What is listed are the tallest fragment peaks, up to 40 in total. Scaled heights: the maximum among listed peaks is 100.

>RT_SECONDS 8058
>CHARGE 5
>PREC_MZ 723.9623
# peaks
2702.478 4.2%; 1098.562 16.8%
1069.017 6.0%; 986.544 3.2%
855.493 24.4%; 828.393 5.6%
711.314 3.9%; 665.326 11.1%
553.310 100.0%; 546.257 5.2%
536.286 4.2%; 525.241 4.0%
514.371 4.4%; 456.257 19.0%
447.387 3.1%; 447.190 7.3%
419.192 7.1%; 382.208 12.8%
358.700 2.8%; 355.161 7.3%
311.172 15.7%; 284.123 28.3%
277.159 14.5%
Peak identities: y4+ at 456.26, y5+ +P at 553.31, y5++ at 277.16, y10+ at 1098.56, b6+ at 525.24, b7+ +W at 711.31, b17++ at 1069.02, y5-NH3+ at 536.29, internal-PAD at 284.12, internal-PNV at 311.17, internal-APAD at 355.16, internal-PNVA at 382.21, internal-PADY at 447.19, internal-PADYV at 546.26
Ranked matches:
* GTSAHAWKWWHTQYPWLPNVAPADYVPPSPR (possible)
Neutral mass: 3614.775 Da

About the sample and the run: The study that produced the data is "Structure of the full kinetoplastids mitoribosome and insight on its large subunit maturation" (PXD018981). The study's record names Leishmania tarentolae and Trypanosoma cruzi cruzi. Cryo-EM study of mitoribosomes purified from the kinetoplastid parasites Leishmania tarentolae and Trypanosoma cruzi. Proteomics of the purified mitoribosome samples identifies their protein composition. The two species are analysed separately, without a treatment comparison. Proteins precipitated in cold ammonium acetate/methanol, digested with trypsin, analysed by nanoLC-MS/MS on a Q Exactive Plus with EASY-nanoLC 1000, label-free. Cleaved with trypsin.